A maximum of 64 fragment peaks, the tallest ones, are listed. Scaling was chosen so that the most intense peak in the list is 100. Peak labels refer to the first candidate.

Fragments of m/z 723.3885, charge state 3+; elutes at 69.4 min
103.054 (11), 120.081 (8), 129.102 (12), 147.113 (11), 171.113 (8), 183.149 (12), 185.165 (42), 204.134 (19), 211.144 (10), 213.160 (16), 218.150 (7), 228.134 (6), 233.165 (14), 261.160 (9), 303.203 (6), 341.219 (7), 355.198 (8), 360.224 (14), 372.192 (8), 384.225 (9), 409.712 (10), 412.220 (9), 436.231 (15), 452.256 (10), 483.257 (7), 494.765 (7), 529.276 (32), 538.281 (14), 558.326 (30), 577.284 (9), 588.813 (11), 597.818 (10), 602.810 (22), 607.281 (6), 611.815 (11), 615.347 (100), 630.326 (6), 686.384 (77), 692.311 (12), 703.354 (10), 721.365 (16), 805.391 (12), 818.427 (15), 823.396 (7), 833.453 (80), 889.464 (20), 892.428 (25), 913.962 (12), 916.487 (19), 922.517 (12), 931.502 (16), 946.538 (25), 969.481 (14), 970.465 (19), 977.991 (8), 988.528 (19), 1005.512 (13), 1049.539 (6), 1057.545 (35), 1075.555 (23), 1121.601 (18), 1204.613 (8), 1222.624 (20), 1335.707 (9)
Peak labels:
120.081 → F immonium
129.102 → y1-18
147.113 → y1
171.113 → internal GL
183.149 → internal PI-28
204.134 → y2
211.144 → internal PI
228.134 → internal GLG
233.165 → internal FL-28
261.160 → internal FL
303.203 → y3
355.198 → internal SPIG
360.224 → y4
409.712 → b9^2+
412.220 → internal PTGVG
436.231 → b5
494.765 → b11^2+
529.276 → b12-18^2+
538.281 → b12^2+
558.326 → y6
602.810 → b13-18^2+
611.815 → b13^2+
615.347 → y7
686.384 → y8
703.354 → b8-18
721.365 → b8
833.453 → y9
931.502 → b10
946.538 → y10
988.528 → b11
1057.545 → b12-18
1075.555 → b12
1204.613 → b13-18
1222.624 → b13
1335.707 → b14
Proposed peptides: {"AGLGHPTSPIGSFLFAGPTGVGK": "99%"}
PTMs: none | Elemental formula: C100H154N26O28 | Matched intensity: 66% | Backbone bonds with an ion: 15 of 22 | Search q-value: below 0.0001 | Protein: Chaperone protein ClpB (clpA, A0AA86DYQ5) | Taxon: Sulfurospirillum multivorans | Measured neutral mass: 2167.144 Da

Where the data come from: The study's record names Sulfurospirillum multivorans and Sulfurospirillum cavolei NBRC 109482. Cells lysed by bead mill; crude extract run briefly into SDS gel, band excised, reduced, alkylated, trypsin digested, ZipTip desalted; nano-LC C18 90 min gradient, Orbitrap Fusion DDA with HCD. The sample: material: cells; extract: crude extract, short SDS gel cleanup. Digestion: trypsin. How were the spectra acquired? On Orbitrap Fusion, using HCD.